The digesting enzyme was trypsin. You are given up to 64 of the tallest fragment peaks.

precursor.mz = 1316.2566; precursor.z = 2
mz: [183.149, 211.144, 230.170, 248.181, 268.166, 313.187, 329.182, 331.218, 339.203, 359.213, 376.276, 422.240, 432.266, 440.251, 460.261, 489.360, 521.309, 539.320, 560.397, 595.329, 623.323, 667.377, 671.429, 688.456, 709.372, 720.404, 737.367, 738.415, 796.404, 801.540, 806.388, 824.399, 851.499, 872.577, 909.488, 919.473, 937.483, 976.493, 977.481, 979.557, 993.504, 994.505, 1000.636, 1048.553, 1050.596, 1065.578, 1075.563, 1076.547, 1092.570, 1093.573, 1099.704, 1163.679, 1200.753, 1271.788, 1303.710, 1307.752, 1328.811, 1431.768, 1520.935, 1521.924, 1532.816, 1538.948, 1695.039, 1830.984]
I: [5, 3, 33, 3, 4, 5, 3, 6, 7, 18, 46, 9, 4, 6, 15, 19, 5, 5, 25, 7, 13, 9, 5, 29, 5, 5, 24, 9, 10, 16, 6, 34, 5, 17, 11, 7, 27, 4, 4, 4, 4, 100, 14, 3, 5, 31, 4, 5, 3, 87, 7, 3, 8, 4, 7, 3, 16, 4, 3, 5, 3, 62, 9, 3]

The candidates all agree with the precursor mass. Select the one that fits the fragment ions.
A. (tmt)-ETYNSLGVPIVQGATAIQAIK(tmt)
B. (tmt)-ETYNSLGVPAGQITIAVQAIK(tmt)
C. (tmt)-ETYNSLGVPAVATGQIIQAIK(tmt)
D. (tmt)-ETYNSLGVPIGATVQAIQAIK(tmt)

Option D, (tmt)-ETYNSLGVPIGATVQAIQAIK(tmt).

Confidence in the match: very high
Peak identities: 183.149 = internal PI-CO, 211.144 = internal PI, 230.170 = cleaved tag, 268.166 = internal PIG, 313.187 = internal QAI, 329.182 = internal TVQ, 331.218 = a1, 339.203 = internal PIGA, 359.213 = b1, 376.276 = y1, 432.266 = a2, 440.251 = internal PIGAT, 460.261 = b2, 489.360 = y2, 539.320 = internal PIGATV, 560.397 = y3, 595.329 = a3, 623.323 = b3, 671.429 = y4-NH3, 688.456 = y4, 709.372 = a4, 737.367 = b4, 796.404 = a5, 801.540 = y5, 806.388 = b5-H2O, 824.399 = b5, 872.577 = y6, 909.488 = a6, 919.473 = b6-H2O, 937.483 = b6, 976.493 = b7-H2O, 977.481 = b7-NH3, 994.505 = b7, 1000.636 = y7, 1065.578 = a8, 1075.563 = b8-H2O, 1076.547 = b8-NH3, 1093.573 = b8, 1099.704 = y8, 1200.753 = y9, 1271.788 = y10, 1303.710 = b10, 1307.752 = prec-NH3++, 1328.811 = y11, 1431.768 = b12, 1520.935 = y13-H2O, 1521.924 = y13-NH3, 1532.816 = b13, 1538.948 = y13, 1695.039 = y15, 1830.984 = b16